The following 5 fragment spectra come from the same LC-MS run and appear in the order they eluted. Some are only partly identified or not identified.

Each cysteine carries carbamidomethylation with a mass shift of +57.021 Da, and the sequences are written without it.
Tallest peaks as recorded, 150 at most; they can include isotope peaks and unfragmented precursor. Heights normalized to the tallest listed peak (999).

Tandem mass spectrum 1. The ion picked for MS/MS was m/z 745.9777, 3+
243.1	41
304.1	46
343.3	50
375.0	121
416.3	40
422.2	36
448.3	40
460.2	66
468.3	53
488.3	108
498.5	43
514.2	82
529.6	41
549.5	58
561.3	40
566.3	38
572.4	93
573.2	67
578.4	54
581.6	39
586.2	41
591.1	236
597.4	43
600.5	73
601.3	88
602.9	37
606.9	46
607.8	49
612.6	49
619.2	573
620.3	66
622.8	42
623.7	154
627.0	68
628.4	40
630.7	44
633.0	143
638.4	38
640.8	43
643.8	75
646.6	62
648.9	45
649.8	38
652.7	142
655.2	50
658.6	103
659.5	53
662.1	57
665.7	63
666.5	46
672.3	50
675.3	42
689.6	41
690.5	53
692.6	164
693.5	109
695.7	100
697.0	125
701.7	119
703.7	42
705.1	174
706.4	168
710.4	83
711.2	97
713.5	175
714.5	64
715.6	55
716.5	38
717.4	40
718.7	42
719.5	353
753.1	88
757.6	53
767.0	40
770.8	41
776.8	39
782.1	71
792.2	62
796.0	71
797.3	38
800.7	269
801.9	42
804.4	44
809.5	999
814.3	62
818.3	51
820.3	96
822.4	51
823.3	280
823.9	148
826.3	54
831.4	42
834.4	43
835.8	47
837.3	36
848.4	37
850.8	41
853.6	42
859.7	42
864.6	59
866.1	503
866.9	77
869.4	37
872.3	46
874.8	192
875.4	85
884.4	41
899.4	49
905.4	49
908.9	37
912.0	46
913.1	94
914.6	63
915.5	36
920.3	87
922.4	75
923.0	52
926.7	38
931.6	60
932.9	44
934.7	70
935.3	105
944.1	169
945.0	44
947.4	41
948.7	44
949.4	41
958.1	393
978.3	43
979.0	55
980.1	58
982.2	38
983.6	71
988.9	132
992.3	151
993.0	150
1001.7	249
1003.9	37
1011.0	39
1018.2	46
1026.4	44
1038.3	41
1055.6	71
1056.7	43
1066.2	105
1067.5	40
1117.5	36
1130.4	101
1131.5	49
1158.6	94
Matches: {"MQDIPEETESRDGEPT(fo)ASES": 0.60, "MQDIPEETES(fo)RDGEPTASES": 0.20, "another sequence or form": 0.20}
Precursor neutral mass: 2234.911 Da
Fragment annotation, assuming the first: b(3) = 375.0 | b(4) = 488.3 | y(6)-18 = 601.3 | y(6) = 619.2 | y(6) M+1 = 620.3 | b(11)^2+ = 658.6 | b(14)^2+ = 809.5 | y(16)-18^2+ = 866.1 | y(16)^2+ = 874.8 | y(9) = 920.3 | b(17)^2+ = 958.1 | y(18)^2+ = 988.9 | b(18)^2+ = 1001.7 | b(19)^2+ = 1066.2

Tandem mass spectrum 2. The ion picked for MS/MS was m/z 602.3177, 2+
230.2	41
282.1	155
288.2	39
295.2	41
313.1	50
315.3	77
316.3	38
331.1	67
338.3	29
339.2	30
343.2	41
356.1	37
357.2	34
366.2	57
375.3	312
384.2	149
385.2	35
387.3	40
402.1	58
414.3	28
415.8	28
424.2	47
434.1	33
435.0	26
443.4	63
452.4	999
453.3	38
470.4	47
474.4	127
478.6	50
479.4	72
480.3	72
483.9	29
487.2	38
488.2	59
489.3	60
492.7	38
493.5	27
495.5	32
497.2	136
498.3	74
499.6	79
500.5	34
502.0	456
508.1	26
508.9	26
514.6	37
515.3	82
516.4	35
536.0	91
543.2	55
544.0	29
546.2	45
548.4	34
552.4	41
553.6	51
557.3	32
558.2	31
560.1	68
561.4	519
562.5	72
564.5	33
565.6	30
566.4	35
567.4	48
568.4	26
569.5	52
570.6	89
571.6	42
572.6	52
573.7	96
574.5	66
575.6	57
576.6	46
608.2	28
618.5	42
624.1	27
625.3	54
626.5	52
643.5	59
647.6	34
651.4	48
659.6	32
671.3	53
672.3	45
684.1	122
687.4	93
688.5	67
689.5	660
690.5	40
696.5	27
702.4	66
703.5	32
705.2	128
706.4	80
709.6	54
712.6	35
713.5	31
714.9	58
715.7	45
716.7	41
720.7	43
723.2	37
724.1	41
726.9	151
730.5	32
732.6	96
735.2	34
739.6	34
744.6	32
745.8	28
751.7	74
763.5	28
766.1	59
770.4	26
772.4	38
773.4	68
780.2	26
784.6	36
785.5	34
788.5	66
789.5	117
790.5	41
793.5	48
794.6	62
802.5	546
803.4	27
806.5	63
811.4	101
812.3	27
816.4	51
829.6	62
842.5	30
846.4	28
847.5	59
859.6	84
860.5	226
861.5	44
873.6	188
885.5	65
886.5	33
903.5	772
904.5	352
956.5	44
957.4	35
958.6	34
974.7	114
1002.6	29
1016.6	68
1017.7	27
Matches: {"N(deam)NTALQSVSLR": 0.65, "NN(deam)TALQSVSLR": 0.30}
Precursor neutral mass: 1202.621 Da
Fragment annotation, assuming the first: b(2) = 230.2 | y(2) = 288.2 | y(3) = 375.3 | b(4)-18 = 384.2 | y(4) = 474.4 | b(5) = 515.3 | b(5) M+1 = 516.4 | y(10)-18^2+ = 536.0 | y(5) = 561.4 | y(5) M+1 = 562.5 | b(6)-18 = 625.3 | y(6) = 689.5 | y(6) M+1 = 690.5 | b(7) = 730.5 | y(7) = 802.5 | y(7) M+1 = 803.4 | y(8) = 873.6 | y(9) = 974.7

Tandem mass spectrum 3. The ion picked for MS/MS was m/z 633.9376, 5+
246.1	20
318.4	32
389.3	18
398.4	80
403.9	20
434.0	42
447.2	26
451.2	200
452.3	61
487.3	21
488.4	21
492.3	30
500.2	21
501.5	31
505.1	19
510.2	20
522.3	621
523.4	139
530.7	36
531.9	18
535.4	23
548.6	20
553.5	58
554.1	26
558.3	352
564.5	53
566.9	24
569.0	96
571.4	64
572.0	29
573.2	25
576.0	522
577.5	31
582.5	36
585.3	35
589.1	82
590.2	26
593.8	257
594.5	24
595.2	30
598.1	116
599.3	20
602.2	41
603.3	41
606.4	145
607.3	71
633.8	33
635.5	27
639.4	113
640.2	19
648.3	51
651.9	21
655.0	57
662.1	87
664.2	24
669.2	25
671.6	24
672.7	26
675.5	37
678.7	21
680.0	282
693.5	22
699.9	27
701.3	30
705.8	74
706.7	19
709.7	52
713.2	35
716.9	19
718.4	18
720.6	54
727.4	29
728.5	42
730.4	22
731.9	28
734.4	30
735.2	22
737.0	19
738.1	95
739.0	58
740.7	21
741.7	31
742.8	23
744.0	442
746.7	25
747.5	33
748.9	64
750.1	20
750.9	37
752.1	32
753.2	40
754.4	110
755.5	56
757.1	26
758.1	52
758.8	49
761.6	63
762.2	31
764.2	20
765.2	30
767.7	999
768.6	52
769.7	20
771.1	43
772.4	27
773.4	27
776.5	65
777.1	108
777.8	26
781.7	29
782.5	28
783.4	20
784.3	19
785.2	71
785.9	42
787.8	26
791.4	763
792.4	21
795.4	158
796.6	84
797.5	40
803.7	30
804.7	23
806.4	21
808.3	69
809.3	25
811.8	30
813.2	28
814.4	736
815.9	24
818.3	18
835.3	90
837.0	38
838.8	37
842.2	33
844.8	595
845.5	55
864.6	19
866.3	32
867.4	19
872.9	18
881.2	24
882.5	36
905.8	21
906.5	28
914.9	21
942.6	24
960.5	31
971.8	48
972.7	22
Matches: {"S(fo)NKPIHTIILNPHVHLVGDDAACIAYIR": 0.35, "SNKPIHT(fo)IILNPHVHLVGDDAACIAYIR": 0.30, "(fo)-SNKPIHTIILNPHVHLVGDDAACIAYIR": 0.15, "another sequence or form": 0.20}
Precursor neutral mass: 3164.652 Da
Fragment annotation, assuming the first: y(6)^2+ = 398.4 | y(3) = 451.2 | y(3) M+1 = 452.3 | y(4) = 522.3 | y(4) M+1 = 523.4 | y(15)^3+ = 558.3 | b(20)^3+ = 744.0 | b(21)^3+ = 767.7 | b(22)^3+ = 791.4 | y(6) = 795.4 | y(6) M+1 = 796.6 | b(7) = 806.4 | b(23)^3+ = 844.8

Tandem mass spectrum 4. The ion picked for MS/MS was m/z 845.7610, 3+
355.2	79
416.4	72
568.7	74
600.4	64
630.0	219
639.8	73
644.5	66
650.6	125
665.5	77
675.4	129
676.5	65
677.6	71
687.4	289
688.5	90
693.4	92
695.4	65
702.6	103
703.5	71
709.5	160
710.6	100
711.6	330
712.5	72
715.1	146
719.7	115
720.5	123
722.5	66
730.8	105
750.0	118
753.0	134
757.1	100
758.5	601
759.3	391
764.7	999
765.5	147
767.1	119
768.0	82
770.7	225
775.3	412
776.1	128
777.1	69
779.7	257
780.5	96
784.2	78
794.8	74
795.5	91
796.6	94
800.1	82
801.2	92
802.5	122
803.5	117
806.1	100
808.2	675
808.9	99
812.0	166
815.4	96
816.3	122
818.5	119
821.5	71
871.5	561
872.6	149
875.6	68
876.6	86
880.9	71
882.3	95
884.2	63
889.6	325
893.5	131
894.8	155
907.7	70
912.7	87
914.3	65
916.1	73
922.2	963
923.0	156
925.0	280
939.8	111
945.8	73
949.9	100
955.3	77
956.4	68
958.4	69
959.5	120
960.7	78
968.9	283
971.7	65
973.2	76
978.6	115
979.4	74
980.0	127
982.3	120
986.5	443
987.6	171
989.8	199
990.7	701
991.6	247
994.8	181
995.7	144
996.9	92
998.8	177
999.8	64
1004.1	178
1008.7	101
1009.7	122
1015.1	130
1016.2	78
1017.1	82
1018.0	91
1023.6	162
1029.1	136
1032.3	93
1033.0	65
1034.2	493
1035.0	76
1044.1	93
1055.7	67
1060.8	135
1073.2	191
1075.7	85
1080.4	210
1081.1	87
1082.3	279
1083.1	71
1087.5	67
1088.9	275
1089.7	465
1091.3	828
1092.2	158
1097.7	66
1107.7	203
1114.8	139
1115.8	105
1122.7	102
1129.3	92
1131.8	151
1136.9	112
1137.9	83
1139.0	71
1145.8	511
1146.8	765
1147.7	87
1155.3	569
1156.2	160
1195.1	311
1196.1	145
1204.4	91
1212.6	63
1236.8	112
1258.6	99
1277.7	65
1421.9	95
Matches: {"ILQNSHGVEEEYQDLASALGLVK with a sodium ion in place of a proton (+21.982 Da); the site is not settled": 0.90}
Precursor neutral mass: 2534.261 Da
Fragment annotation: b(3) = 355.2 | y(4) = 416.4 | y(6) = 600.4 | b(11)^2+ = 630.0 | b(6)-18 = 675.4 | b(6)-18 M+1 = 676.5 | y(7) = 687.4 | y(7) M+1 = 688.5 | b(6) = 693.4 | b(12)^2+ = 711.6 | y(13)^2+ = 715.1 | y(8) = 758.5 | b(13)^2+ = 775.3 | y(22)^3+ = 808.2 | y(9) = 871.5 | y(9) M+1 = 872.6 | b(15)^2+ = 889.6 | y(16)^2+ = 893.5 | y(17)^2+ = 922.2 | b(16)^2+ = 925.0 | b(9) = 978.6 | b(9) M+1 = 979.4 | y(10) = 986.5 | y(10) M+1 = 987.6 | y(18)^2+ = 990.7 | b(18)^2+ = 1004.1 | y(19)^2+ = 1034.2 | b(20)^2+ = 1088.9 | y(20)^2+ = 1091.3 | b(21)^2+ = 1145.8 | y(21)^2+ = 1155.3 | b(22)^2+ = 1195.1 | b(11) = 1258.6 | y(12) = 1277.7

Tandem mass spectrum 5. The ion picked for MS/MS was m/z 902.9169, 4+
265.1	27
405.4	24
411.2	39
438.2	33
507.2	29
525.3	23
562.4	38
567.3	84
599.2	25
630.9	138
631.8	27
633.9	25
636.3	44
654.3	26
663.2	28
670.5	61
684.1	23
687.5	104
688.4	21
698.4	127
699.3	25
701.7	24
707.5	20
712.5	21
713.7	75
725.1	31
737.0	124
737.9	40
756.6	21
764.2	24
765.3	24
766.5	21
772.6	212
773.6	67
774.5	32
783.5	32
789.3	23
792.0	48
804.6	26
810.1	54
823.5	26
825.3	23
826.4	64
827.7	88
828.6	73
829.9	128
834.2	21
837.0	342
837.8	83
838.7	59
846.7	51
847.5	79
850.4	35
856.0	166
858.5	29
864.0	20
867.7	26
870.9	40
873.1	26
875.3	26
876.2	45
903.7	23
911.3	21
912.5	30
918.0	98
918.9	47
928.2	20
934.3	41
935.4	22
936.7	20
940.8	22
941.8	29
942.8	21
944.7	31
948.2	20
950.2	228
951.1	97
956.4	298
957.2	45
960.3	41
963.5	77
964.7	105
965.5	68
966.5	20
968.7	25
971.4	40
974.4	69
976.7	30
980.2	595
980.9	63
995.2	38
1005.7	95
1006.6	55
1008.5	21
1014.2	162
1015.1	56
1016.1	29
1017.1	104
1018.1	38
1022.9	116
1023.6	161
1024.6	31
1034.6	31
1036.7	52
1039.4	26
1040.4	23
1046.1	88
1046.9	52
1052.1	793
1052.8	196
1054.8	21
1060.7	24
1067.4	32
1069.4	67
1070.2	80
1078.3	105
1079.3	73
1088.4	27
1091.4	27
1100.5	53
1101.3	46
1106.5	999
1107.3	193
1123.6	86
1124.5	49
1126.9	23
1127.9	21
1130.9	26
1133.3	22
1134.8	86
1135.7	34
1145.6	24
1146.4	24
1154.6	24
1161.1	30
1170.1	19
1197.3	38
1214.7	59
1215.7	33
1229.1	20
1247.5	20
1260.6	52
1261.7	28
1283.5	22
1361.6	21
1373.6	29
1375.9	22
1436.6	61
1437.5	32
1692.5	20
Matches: unidentified
Precursor neutral mass: 3607.638 Da

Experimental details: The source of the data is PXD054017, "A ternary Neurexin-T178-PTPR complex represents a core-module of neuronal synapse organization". Species listed for the study: Mus musculus and Rattus norvegicus. Sample conditions: material: brain membrane fraction; genotype: NRX3 knockout; treatment: affinity purification with anti-NRX3; method: Orbitrap Elite, CID top10. For digestion, trypsin was used. Spectra were acquired by CID fragmentation. Expect fragment mass errors of up to 0.5 m/z.